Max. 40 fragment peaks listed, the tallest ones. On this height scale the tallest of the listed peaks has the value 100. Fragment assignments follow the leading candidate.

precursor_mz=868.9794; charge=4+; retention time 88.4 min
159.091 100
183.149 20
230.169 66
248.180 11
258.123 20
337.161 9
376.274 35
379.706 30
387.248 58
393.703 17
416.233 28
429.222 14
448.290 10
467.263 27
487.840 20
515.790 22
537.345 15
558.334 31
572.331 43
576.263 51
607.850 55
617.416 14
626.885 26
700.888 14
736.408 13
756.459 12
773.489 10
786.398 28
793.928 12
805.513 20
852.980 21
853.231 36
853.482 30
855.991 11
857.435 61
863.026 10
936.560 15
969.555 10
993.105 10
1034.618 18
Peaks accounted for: 376.274 y1, 617.416 y3, 626.885 y6++, 773.489 b3, 387.248 b3++, 467.263 b4++, 515.790 b5++, 572.331 b6++, 607.850 b7++, 700.888 b8++, 736.408 b9++, 756.459 b3-NH3, 852.980 precursor-CH4SO++++, 258.123 internal-AW, 159.091 Imm-W, 230.169 tag ion, 853.231 precursor-CH4SO++++ 13C, 853.482 precursor-CH4SO++++ 13C2
Suggested sequence: [TMT6plex]-K[TMT6plex]ADC[Carbamidomethyl]PIAWANLM[Oxidation]LFDYK[TMT6plex]DQLK[TMT6plex]
P(correct): 0.99
Mods: a TMT 6/10/11-plex tag on the N-terminus, a TMT 6/10/11-plex tag on K1, carbamidomethylation on C4, oxidation on M12, a TMT 6/10/11-plex tag on K17 and a TMT 6/10/11-plex tag on K21; Chemical formula: C148[13C]16H258N32[15N]4O41S2; Mass error: -5.3 ppm; Share of listed intensity explained: 57%; Cleavages seen: 10 of 20; Observed mass: 3471.888 Da; Order taken from the database: K1-D3, N10-D15, Y16-D18, Q19-L20

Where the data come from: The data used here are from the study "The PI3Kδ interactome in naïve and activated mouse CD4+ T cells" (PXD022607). Derived from Mus musculus. Sample details: material: CD4+ T cell blasts; extract: streptavidin affinity purification; mixed: p110δ-AviTag vs control pull-down, unstimulated vs TCR-stimulated. Protease used: trypsin. Instrument: Q Exactive Plus; fragmentation: HCD.